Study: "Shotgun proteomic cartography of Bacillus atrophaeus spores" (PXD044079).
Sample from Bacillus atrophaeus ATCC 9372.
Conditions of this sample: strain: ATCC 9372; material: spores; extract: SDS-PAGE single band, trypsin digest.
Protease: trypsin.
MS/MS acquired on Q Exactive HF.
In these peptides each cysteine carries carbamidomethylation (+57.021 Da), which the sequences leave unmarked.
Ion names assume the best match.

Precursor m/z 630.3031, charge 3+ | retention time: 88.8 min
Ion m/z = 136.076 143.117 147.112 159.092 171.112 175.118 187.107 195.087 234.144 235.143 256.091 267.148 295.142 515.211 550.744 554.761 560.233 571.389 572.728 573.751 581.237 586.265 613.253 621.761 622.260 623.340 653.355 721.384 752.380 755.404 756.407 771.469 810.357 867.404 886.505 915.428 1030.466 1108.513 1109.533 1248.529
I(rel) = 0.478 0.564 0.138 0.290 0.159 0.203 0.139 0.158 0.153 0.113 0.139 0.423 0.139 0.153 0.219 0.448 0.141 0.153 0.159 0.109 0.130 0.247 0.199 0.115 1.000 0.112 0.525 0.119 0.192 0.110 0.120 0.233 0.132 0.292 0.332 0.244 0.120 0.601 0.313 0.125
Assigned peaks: 147.11 y1 +K; 234.14 y2 +S; 623.34 y5 +FLE; 752.38 y6 +E; 867.40 y7 +D; 1030.47 y8 +Y; 1248.53 y10 +MS; 810.36 y13++ +DKQ; 171.11 b2 +GI; 550.74 y9-NH3++; 143.12 a2; 136.08 Imm-Y
Best hit: GIVDKQMSYDEFLESK (very strong, 99%)
PTMs: none
Monoisotopic mass: 1887.8924 Da
Error: -2.6 ppm
Intensity explained: 28%
Backbone bonds with an ion: 9 of 15
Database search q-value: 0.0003
From protein: ABC efflux transporter ATP-binding protein (BATR1942_04980, A0ABN3Z7D6)